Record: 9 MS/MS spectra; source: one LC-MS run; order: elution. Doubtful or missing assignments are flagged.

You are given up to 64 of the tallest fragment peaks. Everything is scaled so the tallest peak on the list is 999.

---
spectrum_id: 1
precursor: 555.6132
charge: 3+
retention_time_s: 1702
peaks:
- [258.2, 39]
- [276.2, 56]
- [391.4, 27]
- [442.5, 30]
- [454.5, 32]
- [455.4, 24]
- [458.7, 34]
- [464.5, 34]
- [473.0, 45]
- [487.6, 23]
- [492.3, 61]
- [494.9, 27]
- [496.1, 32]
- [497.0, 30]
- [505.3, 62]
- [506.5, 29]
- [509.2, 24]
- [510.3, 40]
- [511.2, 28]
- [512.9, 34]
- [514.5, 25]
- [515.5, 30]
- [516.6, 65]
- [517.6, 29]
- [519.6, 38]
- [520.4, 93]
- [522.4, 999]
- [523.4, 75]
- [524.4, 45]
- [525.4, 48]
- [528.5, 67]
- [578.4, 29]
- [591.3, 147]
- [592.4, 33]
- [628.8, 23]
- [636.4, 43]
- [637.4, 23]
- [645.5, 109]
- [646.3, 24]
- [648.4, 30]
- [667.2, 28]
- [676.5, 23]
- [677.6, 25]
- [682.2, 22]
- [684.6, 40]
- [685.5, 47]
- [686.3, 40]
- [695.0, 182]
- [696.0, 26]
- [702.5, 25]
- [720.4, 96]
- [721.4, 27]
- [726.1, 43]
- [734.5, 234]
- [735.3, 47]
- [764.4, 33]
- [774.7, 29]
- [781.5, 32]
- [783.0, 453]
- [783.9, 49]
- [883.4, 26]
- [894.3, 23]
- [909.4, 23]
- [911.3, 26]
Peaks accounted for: 276.2 -> y2; 492.3 -> y4; 591.3 -> y5; 720.4 -> y6; 883.4 -> y7; 734.5 -> y12 2+; 783.0 -> y13 2+; 522.4 -> y13 3+; 781.5 -> b7; 695.0 -> b12 2+; 520.4 -> b5-H2O; 592.4 -> y5 M+1; 721.4 -> y6 M+1
Likeliest peptide: VPVKNENYEVTDEK with an M+1 precursor [99%]
Modified residues: none
Share of listed intensity explained: 57%
Residues the ladder does not order: V3-N7, T11-D12, E13-K14

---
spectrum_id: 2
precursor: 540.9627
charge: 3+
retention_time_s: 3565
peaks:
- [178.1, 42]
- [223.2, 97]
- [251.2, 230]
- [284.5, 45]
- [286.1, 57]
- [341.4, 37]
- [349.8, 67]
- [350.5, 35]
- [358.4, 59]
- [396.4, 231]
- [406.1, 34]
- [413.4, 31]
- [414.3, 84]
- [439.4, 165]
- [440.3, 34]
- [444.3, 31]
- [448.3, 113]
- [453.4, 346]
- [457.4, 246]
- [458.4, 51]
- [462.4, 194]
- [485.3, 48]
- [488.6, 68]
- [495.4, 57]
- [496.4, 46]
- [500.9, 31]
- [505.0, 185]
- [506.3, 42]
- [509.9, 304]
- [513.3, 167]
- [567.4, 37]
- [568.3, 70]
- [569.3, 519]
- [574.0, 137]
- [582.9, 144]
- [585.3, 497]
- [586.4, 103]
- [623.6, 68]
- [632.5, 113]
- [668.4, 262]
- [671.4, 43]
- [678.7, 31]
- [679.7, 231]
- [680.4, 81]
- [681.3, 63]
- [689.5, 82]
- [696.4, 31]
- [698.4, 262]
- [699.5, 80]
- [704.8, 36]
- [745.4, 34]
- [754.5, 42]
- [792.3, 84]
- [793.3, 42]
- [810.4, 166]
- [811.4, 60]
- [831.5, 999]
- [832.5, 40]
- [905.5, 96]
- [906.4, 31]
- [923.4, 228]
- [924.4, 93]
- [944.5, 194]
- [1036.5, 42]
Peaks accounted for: 457.4 -> y4; 585.3 -> y5; 698.4 -> y6; 349.8 -> y6 2+; 485.3 -> y9 2+; 754.5 -> y14 2+; 810.4 -> b8; 923.4 -> b9; 462.4 -> b9 2+; 1036.5 -> b10; 582.9 -> b11 2+; 632.5 -> b12 2+; 689.5 -> b13 2+; 568.3 -> y5-NH3; 792.3 -> b8-H2O; 905.5 -> b9-H2O; 453.4 -> b9-H2O 2+; 509.9 -> b10-H2O 2+; 574.0 -> b11-H2O 2+; 680.4 -> y6-H2O or b13-H2O 2+; 458.4 -> y4 M+1; 586.4 -> y5 M+1; 699.5 -> y6 M+1; 793.3 -> b8-H2O M+1; 906.4 -> b9-H2O M+1; 924.4 -> b9 M+1
Likeliest peptide: LGEH(cam)SAGTLLQVNPK [45%]; or LGE(cam)HSAGTLLQVNPK [25%]; or none of these [30%]
The fragments leave the site open.

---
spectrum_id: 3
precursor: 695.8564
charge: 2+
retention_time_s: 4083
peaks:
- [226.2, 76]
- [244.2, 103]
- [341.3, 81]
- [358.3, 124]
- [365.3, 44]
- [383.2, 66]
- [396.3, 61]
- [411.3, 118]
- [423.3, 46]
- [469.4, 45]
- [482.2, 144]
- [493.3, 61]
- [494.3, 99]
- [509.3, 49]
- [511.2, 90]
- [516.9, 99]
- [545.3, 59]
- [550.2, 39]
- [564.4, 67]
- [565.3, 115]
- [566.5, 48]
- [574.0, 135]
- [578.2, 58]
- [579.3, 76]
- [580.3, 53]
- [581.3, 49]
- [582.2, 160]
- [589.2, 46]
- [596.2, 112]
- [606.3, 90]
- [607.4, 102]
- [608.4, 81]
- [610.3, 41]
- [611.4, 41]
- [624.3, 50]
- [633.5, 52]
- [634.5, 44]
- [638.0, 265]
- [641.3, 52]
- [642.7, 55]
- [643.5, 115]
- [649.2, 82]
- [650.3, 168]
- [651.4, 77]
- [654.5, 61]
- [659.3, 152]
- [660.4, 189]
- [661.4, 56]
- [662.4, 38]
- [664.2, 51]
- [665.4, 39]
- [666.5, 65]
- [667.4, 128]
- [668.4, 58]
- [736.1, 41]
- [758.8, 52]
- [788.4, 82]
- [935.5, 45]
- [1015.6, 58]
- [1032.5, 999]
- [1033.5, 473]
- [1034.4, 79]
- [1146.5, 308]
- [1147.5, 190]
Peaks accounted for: 545.3 -> y5; 659.3 -> y6; 788.4 -> y7; 935.5 -> y8; 1032.5 -> y9; 516.9 -> y9 2+; 1146.5 -> y10; 574.0 -> y10 2+; 638.0 -> y11 2+; 244.2 -> b2; 358.3 -> b3; 641.3 -> y6-H2O; 226.2 -> b2-H2O; 341.3 -> b3-NH3; 1033.5 -> y9 M+1; 1147.5 -> y10 M+1
Likeliest peptide: DKNPFENGLVEK with an M+1 precursor [99%]
Modified residues: none
Share of listed intensity explained: 48%
Taxon: Drosophila melanogaster
Residues the ladder does not order: G8-K12

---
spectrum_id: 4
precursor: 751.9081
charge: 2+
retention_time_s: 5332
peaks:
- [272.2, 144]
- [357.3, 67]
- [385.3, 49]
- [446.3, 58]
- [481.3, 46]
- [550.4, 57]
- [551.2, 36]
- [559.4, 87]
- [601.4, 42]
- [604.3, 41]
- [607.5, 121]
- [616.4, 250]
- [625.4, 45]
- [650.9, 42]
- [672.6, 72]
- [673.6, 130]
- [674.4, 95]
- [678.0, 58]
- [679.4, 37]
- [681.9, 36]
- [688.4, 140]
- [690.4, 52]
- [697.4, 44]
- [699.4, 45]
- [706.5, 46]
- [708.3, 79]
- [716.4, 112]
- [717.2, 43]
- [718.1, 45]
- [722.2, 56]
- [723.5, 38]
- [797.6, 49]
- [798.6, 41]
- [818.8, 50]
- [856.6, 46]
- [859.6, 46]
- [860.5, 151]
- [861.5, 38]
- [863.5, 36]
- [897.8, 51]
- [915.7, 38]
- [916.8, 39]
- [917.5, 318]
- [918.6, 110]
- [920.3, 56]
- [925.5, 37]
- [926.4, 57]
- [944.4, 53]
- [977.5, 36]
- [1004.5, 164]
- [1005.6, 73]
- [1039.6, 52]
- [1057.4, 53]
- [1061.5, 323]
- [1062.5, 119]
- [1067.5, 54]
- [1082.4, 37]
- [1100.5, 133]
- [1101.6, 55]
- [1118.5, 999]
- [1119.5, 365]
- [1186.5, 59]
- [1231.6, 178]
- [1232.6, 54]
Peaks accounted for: 446.3 -> y3; 559.4 -> y4; 688.4 -> y5; 860.5 -> y7; 917.5 -> y8; 1004.5 -> y9; 1061.5 -> y10; 1118.5 -> y11; 1231.6 -> y12; 616.4 -> y12 2+; 272.2 -> b3; 385.3 -> b4; 944.4 -> b11; 1057.4 -> b12; 1100.5 -> y11-H2O; 607.5 -> y12-H2O 2+; 481.3 -> b6-H2O; 625.4 -> b8-H2O; 926.4 -> b11-H2O; 1039.6 -> b12-H2O; 357.3 -> a4; 716.4 -> a9; 861.5 -> y7 M+1; 918.6 -> y8 M+1; 1005.6 -> y9 M+1; 1062.5 -> y10 M+1; 1119.5 -> y11 M+1; 1232.6 -> y12 M+1
Likeliest peptide: TGLIGGSGTAEIE(cam)LK [65%]; or TGLIGGSGTAEIELK(cam) [5%]; or none of these [30%]
The fragments leave the site open.

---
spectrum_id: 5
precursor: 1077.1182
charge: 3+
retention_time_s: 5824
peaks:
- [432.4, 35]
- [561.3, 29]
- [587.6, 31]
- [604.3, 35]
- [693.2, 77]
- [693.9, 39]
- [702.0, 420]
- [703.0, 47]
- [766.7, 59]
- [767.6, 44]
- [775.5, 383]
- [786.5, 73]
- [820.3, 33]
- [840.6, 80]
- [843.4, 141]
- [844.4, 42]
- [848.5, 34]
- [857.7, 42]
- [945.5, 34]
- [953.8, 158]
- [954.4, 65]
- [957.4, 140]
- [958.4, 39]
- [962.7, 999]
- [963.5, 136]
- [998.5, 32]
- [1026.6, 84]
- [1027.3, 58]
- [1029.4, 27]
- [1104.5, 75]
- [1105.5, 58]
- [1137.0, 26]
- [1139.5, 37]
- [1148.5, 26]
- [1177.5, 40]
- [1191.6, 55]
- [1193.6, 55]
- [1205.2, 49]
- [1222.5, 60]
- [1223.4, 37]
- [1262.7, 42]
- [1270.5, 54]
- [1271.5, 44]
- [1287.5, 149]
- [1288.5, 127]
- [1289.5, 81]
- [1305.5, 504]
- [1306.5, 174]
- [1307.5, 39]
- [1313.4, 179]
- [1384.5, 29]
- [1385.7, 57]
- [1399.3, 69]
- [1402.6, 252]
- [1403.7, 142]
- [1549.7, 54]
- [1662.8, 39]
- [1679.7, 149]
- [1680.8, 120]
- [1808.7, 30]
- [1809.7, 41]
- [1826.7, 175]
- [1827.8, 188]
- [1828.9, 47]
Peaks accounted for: 561.3 -> y4; 786.5 -> y6; 843.4 -> y7; 957.4 -> y8; 1104.5 -> y9; 1191.6 -> y10; 1306.5 -> y11; 1403.7 -> y12; 857.7 -> y14 2+; 998.5 -> y17 2+; 1148.5 -> y20 2+; 1313.4 -> y23 2+; 604.3 -> b6; 820.3 -> b8; 1177.5 -> b11; 1305.5 -> b13; 1402.6 -> b14; 702.0 -> b14 2+; 1679.7 -> b16; 840.6 -> b16 2+; 1826.7 -> b17; 962.7 -> b18 2+; 1137.0 -> b21 2+; 1222.5 -> b23 2+; 848.5 -> y14-H2O 2+; 1139.5 -> y20-H2O 2+; 1287.5 -> b13-H2O; 1808.7 -> b17-H2O; 844.4 -> y7 M+1; 958.4 -> y8 M+1; 1105.5 -> y9 M+1; 1307.5 -> y11 M+1; 1680.8 -> b16 M+1
Likeliest peptide: DGAM(ox)NVTDNQDGAPNYFPN(deam)SFNGPQEC(cam)PR [75%]; or DGAM(ox)NVTDNQ(deam)DGAPNYFPNSFNGPQEC(cam)PR [10%]; or DGAM(ox)NVTDNQDGAPNYFPNSFN(deam)GPQEC(cam)PR [5%]; or none of these [10%]
The fragments leave the site open.
Taxon: Drosophila melanogaster

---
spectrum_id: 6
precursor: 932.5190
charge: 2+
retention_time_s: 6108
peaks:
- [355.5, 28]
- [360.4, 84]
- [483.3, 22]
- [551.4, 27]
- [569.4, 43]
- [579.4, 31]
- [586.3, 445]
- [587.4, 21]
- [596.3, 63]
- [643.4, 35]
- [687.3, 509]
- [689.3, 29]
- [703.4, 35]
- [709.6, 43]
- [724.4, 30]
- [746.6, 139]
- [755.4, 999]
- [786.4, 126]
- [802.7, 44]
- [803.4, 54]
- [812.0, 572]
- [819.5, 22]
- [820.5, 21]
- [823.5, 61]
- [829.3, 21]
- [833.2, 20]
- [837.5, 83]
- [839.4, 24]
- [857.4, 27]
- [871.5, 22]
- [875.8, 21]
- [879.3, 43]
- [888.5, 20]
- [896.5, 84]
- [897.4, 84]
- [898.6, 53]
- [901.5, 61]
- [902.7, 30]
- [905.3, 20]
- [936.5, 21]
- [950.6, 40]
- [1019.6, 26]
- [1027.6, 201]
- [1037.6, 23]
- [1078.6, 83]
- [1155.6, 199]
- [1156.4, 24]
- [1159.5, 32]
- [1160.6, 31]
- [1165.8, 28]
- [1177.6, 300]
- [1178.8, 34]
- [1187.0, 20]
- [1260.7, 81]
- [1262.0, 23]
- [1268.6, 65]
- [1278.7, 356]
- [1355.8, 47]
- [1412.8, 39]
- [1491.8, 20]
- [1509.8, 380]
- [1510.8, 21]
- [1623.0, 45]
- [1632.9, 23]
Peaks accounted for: none
Likeliest peptide: no reliable match

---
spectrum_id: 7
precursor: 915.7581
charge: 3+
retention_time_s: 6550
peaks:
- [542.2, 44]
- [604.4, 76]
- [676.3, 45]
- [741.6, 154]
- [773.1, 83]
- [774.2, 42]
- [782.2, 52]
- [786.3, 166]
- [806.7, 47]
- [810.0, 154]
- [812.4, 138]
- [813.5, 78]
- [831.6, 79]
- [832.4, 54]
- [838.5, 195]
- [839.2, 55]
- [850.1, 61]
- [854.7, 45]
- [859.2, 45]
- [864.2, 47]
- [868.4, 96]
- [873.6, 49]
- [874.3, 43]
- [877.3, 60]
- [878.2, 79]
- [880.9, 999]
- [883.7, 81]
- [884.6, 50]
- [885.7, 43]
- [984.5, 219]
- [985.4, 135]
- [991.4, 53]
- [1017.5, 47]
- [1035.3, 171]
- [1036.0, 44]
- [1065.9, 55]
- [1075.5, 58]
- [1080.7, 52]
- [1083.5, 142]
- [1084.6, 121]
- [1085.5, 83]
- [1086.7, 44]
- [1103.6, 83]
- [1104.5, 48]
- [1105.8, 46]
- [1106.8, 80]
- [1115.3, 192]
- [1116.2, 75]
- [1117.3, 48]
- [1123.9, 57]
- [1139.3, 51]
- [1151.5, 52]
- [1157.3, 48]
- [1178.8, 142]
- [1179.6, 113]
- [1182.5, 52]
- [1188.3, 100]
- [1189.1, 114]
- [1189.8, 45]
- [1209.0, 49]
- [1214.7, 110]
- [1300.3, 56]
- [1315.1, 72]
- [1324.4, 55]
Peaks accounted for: 604.4 -> y5; 741.6 -> y6; 812.4 -> y7; 883.7 -> y8; 984.5 -> y9; 1083.5 -> y10; 1189.1 -> y22 2+; 676.3 -> b6; 877.3 -> b9; 1103.6 -> b11; 1151.5 -> b22 2+; 880.9 -> y25-H2O 3+ or b17 2+; 813.5 -> y7 M+1; 884.6 -> y8 M+1; 985.4 -> y9 M+1; 1084.6 -> y10 M+1; 1104.5 -> b11 M+1
Likeliest peptide: SGSHFC(cam)GGSLIN(deam)EDTVVTAAHC(cam)LVGR [60%]; or none of these [40%]

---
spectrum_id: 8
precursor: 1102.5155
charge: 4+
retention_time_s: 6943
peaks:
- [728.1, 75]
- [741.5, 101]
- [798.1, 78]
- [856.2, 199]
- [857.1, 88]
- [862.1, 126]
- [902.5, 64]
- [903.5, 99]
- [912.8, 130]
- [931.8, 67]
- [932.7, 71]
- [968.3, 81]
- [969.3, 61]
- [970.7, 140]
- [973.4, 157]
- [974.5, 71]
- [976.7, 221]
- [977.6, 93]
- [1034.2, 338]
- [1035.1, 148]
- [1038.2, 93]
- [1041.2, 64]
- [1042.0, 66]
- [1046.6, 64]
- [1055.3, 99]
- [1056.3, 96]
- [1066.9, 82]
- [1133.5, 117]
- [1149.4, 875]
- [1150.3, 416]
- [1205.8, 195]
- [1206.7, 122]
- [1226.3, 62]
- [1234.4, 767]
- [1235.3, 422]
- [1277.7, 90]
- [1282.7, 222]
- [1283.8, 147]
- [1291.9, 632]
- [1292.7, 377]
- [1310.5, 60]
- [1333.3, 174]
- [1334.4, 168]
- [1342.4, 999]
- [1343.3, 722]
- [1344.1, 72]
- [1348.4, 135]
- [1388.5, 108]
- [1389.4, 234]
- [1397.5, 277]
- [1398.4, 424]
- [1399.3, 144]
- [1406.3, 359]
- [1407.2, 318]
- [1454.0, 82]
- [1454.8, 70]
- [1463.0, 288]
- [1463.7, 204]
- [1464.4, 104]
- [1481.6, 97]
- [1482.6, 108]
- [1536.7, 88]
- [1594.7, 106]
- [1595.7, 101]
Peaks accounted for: 856.2 -> y15 2+; 976.7 -> y17 2+; 1034.2 -> y18 2+; 1149.4 -> y20 2+; 1205.8 -> y21 2+; 1234.4 -> y22 2+; 1342.4 -> y24 2+; 1406.3 -> y25 2+; 1463.0 -> y26 2+; 1536.7 -> y27 2+; 902.5 -> b8; 973.4 -> b9; 1133.5 -> b10; 1277.7 -> b12; 1481.6 -> b14; 741.5 -> b14 2+; 1594.7 -> b15; 862.1 -> b16 2+; 1055.3 -> b20 2+; 1348.4 -> b25 2+; 1042.0 -> b29 3+; 912.8 -> y16 2+ or b17 2+; 1291.9 -> y23 2+ or b24 2+; 974.5 -> b9 M+1; 1482.6 -> b14 M+1; 1595.7 -> b15 M+1
Likeliest peptide: WGPHGYGFAC(cam)GSGFLQTDGLTEDQISANRPFYNPDTTSIK with an M+2 precursor [80%]; or none of these [20%]

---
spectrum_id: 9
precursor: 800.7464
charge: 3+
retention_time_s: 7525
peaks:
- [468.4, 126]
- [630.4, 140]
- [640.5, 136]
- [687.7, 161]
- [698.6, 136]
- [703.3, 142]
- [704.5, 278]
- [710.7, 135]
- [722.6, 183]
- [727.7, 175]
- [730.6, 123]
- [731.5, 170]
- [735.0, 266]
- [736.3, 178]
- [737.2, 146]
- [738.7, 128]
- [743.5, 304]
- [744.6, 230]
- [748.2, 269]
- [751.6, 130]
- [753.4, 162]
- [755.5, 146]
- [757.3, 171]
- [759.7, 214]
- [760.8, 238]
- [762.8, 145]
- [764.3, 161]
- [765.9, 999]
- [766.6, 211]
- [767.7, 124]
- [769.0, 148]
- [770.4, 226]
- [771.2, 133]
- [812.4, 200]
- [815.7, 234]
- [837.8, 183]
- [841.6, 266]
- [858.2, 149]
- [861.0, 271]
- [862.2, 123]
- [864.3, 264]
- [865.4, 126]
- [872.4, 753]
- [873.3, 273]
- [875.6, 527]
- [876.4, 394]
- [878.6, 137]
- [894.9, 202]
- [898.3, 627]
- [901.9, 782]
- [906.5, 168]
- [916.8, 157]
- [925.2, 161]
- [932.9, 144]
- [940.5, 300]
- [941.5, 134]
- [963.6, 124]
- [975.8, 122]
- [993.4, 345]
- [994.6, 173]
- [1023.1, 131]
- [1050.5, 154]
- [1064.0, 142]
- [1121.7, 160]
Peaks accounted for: 630.4 -> y6; 743.5 -> y7; 906.5 -> y8; 993.4 -> y9; 1121.7 -> y10; 940.5 -> b8; 640.5 -> b11 2+; 704.5 -> b12 2+; 748.2 -> b13 2+; 941.5 -> b8 M+1; 994.6 -> y9 M+1
Likeliest peptide: FAGIDH(cam)IEPEIQSYINANLAK [15%]; or FAGID(cam)HIEPEIQSYINANLAK [15%]; or FAGIDHIE(cam)PEIQSYINANLAK [5%]; or none of these [65%]
The fragments leave the site open.

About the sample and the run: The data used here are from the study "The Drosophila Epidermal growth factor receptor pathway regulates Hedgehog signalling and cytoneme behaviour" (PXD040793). The sample material stems from Drosophila melanogaster. Experimental condition: material: whole larvae; genotype: act-Gal4, Gal80ts > UAS-Ihog-RFP; treatment: RFP-Trap pull-down of Ihog-RFP; time: 18 h transgene expression; extract: RFP-Trap immunoprecipitate. The protease here was trypsin. Fragmentation: CID; instrument: LTQ Orbitrap Velos. Expect fragment mass errors of up to 0.5 m/z.